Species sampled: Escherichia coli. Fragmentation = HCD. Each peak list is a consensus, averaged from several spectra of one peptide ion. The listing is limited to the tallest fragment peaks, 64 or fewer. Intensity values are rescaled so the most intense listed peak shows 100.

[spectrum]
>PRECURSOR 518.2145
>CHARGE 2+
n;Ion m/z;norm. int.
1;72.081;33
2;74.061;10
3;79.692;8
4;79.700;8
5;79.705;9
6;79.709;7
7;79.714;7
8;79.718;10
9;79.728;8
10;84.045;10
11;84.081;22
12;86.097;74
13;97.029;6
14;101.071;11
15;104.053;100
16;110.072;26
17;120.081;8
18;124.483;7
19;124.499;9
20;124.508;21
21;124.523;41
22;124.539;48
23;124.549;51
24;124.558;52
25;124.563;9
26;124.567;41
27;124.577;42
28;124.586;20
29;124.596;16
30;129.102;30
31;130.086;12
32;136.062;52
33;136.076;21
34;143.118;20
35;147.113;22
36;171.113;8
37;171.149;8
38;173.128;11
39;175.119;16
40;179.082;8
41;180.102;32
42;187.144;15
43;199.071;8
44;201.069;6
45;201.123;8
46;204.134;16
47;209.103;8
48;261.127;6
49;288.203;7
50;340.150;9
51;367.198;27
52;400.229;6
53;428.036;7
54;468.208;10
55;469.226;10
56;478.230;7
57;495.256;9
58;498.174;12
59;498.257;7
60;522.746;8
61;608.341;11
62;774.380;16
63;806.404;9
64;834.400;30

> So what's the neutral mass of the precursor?
1034.414 Da, where the mass equals 2 times (m/z − 1.00728).

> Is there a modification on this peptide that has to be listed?
Yep: phosphorylation on S2.

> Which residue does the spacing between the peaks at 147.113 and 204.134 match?
The distance between the peaks is 57.021, which fits the residue mass of glycine (G), 57.021.

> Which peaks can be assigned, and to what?
147.113 y1 +K
204.134 y2 +G
367.198 y3 +Y
495.256 y4 +Q
608.341 y5 +L
129.102 y1-H2O
130.086 y1-NH3
478.230 y4-NH3
806.404 y7-H3PO4
201.069 b2-H3PO4
469.226 prec-H3PO4^2
84.045 E-H2O immonium
84.081 K-NH3 immonium
86.097 L/I immonium
101.071 Q immonium
104.053 M immonium
136.076 Y immonium

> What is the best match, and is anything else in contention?
MS(ph)ELQYGK
ID confidence: firm, 99%
Other contenders: nothing close

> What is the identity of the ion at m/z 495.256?
The ion y4 gives the peak at m/z 495.256; it corresponds to the last 4 residues (QYGK), charge 1+.

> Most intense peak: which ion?
You are looking at M immonium at m/z 104.053, which corresponds to the immonium ion of methionine.

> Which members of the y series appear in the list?
y1, y2, y3, y4 and y5.